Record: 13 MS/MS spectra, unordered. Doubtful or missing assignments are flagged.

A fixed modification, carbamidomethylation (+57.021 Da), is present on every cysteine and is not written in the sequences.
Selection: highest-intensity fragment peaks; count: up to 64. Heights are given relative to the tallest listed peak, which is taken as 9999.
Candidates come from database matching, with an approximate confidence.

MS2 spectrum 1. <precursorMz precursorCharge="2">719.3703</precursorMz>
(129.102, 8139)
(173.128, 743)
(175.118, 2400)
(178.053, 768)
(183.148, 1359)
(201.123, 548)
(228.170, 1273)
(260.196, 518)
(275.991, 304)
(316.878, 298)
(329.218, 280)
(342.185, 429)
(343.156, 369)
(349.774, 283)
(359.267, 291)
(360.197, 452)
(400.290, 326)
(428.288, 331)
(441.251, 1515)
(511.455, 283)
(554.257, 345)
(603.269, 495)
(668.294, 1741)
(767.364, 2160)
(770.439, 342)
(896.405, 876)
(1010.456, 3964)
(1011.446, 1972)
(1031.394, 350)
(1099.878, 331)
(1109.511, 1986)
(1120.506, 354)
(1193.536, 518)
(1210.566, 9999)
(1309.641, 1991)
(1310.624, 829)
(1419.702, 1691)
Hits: {"KVTVNEVNYTDR": "high"}
Theoretical neutral mass: 1436.7260 Da
Matched intensity: 59%
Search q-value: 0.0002
Residues whose order the peaks leave open: Y9-D11
Peak assignments: 1210.566 y10, 1010.456 y8, 175.118 y1, 767.364 y6, 1309.641 y11, 1109.511 y9, 668.294 y5, 228.170 b2, 896.405 y7, 173.128 internal-VT-CO, 201.123 internal-VT, 1193.536 y10-NH3, 554.257 y4, 770.439 b7, 428.288 b4, 400.290 a4, 329.218 b3

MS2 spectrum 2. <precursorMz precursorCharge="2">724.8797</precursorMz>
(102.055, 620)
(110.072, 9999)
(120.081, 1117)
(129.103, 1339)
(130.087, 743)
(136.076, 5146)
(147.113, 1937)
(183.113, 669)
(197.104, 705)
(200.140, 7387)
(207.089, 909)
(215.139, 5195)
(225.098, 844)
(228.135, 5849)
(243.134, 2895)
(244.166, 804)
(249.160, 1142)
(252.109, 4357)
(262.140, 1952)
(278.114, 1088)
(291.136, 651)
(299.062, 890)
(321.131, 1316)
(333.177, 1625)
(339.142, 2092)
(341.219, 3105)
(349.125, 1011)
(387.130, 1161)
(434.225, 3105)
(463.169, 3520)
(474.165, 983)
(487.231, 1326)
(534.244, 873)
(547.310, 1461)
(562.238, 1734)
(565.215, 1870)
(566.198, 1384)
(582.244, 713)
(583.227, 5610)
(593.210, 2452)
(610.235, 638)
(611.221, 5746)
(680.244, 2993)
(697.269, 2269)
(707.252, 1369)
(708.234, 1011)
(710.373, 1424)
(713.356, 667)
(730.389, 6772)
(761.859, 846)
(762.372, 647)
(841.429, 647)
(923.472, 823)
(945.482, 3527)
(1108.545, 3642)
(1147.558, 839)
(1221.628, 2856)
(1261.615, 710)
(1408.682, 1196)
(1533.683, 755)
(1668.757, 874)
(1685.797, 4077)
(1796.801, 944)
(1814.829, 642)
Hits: {"NILYSQPFNQPK": "high"}
Theoretical neutral mass: 1447.7460 Da
Matched intensity: 34%
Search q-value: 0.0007
Protein match: CubicO group peptidase, beta-lactamase class C family (SAMN05444388_11120, A0A1M5T7T5)
Protein positions: 357-368
Taxon: Flavobacterium johnsoniae
Residues whose order the peaks leave open: N1-I2, S5-Q6, P7-Q10
Peak assignments: 200.140 a2, 730.389 y6, 228.135 b2, 136.076 imm Y, 1108.545 y9, 945.482 y8, 341.219 b3, 1221.628 y10, 147.113 y1, 129.103 y1-H2O, 487.231 internal-QPFN, 120.081 imm F, 244.166 y2, 130.087 y1-NH3, 713.356 y6-NH3, 841.429 y7-NH3

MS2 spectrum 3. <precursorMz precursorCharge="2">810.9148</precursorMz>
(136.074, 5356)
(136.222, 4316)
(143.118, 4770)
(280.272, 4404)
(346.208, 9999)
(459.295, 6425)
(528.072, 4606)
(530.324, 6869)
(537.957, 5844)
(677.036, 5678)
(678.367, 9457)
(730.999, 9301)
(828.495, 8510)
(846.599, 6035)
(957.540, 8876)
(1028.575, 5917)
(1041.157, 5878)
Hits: {"GLGSDYAEANIALAQK": "fairly high"}
Theoretical neutral mass: 1619.8155 Da
Matched intensity: 51%
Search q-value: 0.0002
Protein match: SusC-like TonB-dependent receptor (Fjoh_3337, A5FEL8)
Protein positions: 896-911
Taxon: Flavobacterium johnsoniae
Residues whose order the peaks leave open: G1-Y6, A9-I11, A14-K16
Peak assignments: 346.208 y3, 957.540 y9, 828.495 y8, 530.324 y5, 459.295 y4, 1028.575 y10, 136.074 imm Y, 143.118 a2

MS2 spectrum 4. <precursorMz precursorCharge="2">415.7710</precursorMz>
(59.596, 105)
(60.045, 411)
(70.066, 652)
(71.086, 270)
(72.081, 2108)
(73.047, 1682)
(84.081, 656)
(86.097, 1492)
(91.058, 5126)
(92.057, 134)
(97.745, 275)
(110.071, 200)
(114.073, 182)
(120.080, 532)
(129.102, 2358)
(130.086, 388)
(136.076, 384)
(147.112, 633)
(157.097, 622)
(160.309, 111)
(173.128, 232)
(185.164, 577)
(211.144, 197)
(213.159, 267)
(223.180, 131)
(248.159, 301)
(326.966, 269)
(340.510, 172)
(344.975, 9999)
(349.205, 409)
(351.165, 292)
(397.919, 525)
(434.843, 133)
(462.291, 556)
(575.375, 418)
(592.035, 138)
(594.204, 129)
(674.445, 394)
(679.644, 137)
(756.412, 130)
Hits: {"GVVLITTK": "fairly high"}
Theoretical neutral mass: 829.5273 Da
Matched intensity: 31%
Residues whose order the peaks leave open: G1-V2
Peak assignments: 129.102 a2, 72.081 imm V, 86.097 imm L/I, 84.081 imm K-NH3, 147.112 y1, 157.097 b2, 462.291 y4, 575.375 y5, 349.205 y3, 674.445 y6, 130.086 y1-NH3, 248.159 y2

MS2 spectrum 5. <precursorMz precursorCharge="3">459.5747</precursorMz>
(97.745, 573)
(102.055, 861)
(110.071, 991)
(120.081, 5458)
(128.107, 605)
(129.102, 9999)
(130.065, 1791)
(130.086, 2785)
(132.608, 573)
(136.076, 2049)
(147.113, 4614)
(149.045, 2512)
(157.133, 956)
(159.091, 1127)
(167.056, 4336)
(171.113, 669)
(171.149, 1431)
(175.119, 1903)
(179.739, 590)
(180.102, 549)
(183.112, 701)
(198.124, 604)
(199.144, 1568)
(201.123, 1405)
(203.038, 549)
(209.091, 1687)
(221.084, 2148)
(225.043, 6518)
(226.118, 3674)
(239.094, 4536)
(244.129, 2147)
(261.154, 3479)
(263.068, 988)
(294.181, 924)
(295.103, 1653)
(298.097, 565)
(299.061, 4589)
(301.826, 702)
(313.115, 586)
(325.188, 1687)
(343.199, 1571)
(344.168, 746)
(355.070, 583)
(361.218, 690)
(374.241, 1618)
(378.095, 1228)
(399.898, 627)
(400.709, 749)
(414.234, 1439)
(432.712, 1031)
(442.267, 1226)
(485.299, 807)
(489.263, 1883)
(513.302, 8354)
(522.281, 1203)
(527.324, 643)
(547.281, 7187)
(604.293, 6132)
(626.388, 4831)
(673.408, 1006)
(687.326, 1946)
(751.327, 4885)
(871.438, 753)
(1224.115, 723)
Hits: {"DKVVALM(ox)DDLNK": "high"}
Theoretical neutral mass: 1375.7017 Da
Matched intensity: 47%
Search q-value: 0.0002
Residues whose order the peaks leave open: D1-K2
Peak assignments: 129.102 y1-H2O, 513.302 b5, 604.293 y5, 751.327 y6, 626.388 b6, 147.113 y1, 226.118 b2-H2O, 261.154 y2, 130.086 y1-NH3, 244.129 b2, 687.326 y6-CH4SO, 489.263 y4, 325.188 b3-H2O, 374.241 y3, 343.199 b3, 378.095 internal-M(ox)DD, 442.267 b4, 432.712 y7 2+, 400.709 y7-CH4SO 2+

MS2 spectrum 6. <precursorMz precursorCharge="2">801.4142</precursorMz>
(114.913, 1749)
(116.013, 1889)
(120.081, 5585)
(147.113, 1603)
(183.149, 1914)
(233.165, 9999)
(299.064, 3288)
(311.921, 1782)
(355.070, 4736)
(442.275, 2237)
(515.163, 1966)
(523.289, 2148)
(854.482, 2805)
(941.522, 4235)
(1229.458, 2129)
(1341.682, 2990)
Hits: {"LFDGDLSAFLYNVK": "fairly high"}
Theoretical neutral mass: 1600.8137 Da
Matched intensity: 58%
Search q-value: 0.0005
Protein match: DUF4836 family protein (SAMN05444388_108131, A0A1M5RH16)
Protein positions: 423-436
Taxon: Flavobacterium johnsoniae
Residues whose order the peaks leave open: L1-F2, D3-L6, A8-L10, Y11-V13
Peak assignments: 233.165 a2, 120.081 imm F, 941.522 y8, 1341.682 y12, 854.482 y7, 523.289 y4, 147.113 y1

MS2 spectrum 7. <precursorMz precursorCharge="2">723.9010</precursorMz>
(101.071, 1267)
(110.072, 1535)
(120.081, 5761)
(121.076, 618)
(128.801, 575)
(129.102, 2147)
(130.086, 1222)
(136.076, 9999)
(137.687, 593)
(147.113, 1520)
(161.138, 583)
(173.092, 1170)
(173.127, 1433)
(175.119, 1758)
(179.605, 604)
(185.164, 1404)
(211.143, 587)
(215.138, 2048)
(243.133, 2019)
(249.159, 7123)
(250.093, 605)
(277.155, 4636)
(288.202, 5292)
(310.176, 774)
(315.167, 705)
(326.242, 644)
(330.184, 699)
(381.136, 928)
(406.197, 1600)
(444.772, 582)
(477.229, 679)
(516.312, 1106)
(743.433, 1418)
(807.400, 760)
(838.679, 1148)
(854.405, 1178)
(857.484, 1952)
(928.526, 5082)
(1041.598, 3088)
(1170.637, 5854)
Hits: {"YLELANNLIDIR": "high"}
Theoretical neutral mass: 1445.7878 Da
Matched intensity: 64%
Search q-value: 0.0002
Protein match: ATP-binding protein (BKM63_19815, A0A1J7CL53)
Protein positions: 238-249
Taxon: Flavobacterium johnsoniae
Residues whose order the peaks leave open: Y1-L2, N7-L8, I9-D10
Peak assignments: 136.076 imm Y, 249.159 a2, 1170.637 y10, 288.202 y2, 928.526 y8, 277.155 b2, 1041.598 y9, 215.138 internal-LE-CO, 243.133 internal-LE, 857.484 y7, 175.119 y1, 406.197 b3, 743.433 y6, 516.312 y4

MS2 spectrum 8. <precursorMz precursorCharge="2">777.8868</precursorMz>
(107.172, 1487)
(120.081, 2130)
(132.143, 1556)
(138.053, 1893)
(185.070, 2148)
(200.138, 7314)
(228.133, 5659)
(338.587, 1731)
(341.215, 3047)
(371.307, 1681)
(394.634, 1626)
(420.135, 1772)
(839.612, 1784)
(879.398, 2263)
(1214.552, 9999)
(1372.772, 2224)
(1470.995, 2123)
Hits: {"NLISFTGGSSTEVDK": "low"}
Peak assignments: 1214.552 y12, 200.138 a2, 228.133 b2, 341.215 b3, 879.398 y9, 120.081 imm F

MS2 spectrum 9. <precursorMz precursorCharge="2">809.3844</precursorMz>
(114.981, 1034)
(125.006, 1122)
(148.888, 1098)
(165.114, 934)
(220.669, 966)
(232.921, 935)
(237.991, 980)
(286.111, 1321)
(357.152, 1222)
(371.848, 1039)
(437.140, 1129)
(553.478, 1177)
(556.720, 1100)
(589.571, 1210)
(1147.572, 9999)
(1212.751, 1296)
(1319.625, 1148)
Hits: {"NGNANPGNLAYLEDR": "low"}
Peak assignments: 1147.572 y10, 286.111 b3, 357.152 b4

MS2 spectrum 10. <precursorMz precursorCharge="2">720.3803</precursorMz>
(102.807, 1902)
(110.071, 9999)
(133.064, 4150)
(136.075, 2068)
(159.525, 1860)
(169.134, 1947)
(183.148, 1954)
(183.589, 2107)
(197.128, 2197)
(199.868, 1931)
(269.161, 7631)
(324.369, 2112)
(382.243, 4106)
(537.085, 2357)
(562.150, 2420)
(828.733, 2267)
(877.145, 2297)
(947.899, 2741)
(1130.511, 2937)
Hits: {"VPIQENDYVLHL": "fairly high"}
Theoretical neutral mass: 1438.7456 Da
Matched intensity: 47%
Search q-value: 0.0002
Protein match: Uncharacterized protein (SAMN05444388_101643, A0A1M5H038)
Protein positions: 152-163
Taxon: Flavobacterium johnsoniae
Residues whose order the peaks leave open: V1-P2, I3-V9, H11-L12
Peak assignments: 110.071 imm H, 269.161 y2, 382.243 y3, 197.128 b2, 136.075 imm Y, 169.134 a2

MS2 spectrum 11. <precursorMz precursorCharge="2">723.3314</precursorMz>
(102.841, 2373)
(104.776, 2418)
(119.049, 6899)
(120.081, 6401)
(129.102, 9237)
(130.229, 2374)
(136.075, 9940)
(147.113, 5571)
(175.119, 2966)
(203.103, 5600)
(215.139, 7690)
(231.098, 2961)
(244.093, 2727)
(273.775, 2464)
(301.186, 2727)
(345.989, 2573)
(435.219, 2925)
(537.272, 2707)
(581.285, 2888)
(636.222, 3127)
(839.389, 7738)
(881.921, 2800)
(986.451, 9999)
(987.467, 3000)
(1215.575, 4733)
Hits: {"TETQFSGYLEDR": "fairly high"}
Theoretical neutral mass: 1444.6470 Da
Matched intensity: 44%
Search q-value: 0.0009
Protein match: TonB-dependent Receptor Plug Domain (SAMN05444388_10947, A0A1M5RXU6)
Protein positions: 502-513
Taxon: Flavobacterium johnsoniae
Residues whose order the peaks leave open: T1-E2, T3-Q4, S6-D11
Peak assignments: 986.451 y8, 136.075 imm Y, 839.389 y7, 120.081 imm F, 203.103 a2, 1215.575 y10, 175.119 y1, 231.098 b2

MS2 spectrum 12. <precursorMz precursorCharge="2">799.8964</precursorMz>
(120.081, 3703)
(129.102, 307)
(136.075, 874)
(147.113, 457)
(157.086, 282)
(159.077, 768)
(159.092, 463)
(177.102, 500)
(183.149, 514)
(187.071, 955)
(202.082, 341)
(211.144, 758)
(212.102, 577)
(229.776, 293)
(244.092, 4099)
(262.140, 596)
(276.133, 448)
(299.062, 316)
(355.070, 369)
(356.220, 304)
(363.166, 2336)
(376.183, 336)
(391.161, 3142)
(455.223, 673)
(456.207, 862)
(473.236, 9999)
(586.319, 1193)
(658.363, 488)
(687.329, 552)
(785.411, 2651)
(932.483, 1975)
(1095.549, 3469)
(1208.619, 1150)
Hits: {"DAGFIYFGAALPNDK": "high"}
Theoretical neutral mass: 1597.7777 Da
Matched intensity: 91%
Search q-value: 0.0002
Protein match: Zinc protease (SAMN05444388_1068, A0A1M5PRW3)
Protein positions: 346-360
Taxon: Flavobacterium johnsoniae
Residues whose order the peaks leave open: D1-A2, G8-A10
Peak assignments: 473.236 y4, 244.092 b3, 120.081 imm F, 1095.549 y10, 391.161 b4, 785.411 y8, 363.166 a4, 932.483 y9, 586.319 y5, 1208.619 y11, 187.071 b2, 136.075 imm Y, 456.207 y4-NH3, 159.077 a2, 211.144 internal-LP, 455.223 y4-H2O, 262.140 y2, 212.102 internal-PN, 183.149 internal-LP-CO, 147.113 y1, 276.133 internal-AGF, 376.183 y3, 129.102 y1-H2O

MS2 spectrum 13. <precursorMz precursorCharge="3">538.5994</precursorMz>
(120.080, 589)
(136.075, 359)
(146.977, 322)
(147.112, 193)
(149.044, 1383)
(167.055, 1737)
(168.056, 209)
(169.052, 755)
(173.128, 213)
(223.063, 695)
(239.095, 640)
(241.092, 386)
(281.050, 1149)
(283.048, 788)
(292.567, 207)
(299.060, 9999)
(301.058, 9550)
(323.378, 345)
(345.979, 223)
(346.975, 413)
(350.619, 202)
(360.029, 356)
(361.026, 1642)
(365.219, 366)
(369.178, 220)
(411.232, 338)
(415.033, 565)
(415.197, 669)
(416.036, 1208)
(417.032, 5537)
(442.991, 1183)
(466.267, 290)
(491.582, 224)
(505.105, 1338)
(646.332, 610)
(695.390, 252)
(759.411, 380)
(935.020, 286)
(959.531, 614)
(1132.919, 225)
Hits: {"IWDFETQDLTFAK": "fairly high"}
Theoretical neutral mass: 1612.7773 Da
Matched intensity: 5%
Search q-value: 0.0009
Residues whose order the peaks leave open: I1-D3, F4-L9, F11-A12
Peak assignments: 415.197 b3, 120.080 imm F, 365.219 y3, 466.267 y4, 147.112 y1

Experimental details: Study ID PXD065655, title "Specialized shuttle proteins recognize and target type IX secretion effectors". The sample comes from Flavobacterium johnsoniae. The digesting enzyme was trypsin. Mass spectrometer used: Q Exactive Plus. The peak lists were processed by MaxQuant, which moves fragments of known charge to their 1+ m/z.